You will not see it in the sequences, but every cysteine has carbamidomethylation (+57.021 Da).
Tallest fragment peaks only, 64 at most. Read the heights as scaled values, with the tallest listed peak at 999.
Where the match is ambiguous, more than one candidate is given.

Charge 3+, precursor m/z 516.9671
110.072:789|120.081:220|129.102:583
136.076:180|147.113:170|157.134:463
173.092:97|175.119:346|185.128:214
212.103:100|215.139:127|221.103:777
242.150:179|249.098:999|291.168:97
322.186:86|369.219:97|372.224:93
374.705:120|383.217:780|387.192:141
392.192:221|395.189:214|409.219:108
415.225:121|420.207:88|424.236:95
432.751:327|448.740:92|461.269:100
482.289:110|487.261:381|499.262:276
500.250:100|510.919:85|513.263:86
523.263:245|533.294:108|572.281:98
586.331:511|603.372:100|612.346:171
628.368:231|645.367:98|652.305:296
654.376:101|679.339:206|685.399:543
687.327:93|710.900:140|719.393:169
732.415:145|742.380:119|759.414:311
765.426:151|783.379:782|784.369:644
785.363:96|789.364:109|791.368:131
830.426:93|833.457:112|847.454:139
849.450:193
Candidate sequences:
#1 KLETGVHVVVGTPGR, 0.99
Precursor mass error: +0.7 ppm
Share of listed intensity explained: 30%
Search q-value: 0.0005
Protein: Eukaryotic initiation factor 4A (PSYICH_LOCUS13145, A0A9P0GLY0)
Residues: 161-175
Measured neutral mass: 1547.879 Da
Stretches of unproven order: L2-V6, G11-G14
Annotation: 110.072 imm. H | 175.119 y1 | 374.705 b7-NH3 2+ | 383.217 b7 2+ | 424.236 b8-NH3 2+ | 432.751 b8 2+ | 461.269 y9 2+ | 482.289 b9 2+ | 487.261 y5 | 586.331 y6 | 628.368 b6 | 685.399 y7 | 710.900 y14 2+ | 765.426 b7

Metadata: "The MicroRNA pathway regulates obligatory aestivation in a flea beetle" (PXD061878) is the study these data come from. Sample from Psylliodes chrysocephalus. Conditions of this sample: material: whole body, adult females (pool of 4). The enzyme used for digestion was trypsin. Which instrument and fragmentation? Q Exactive and HCD.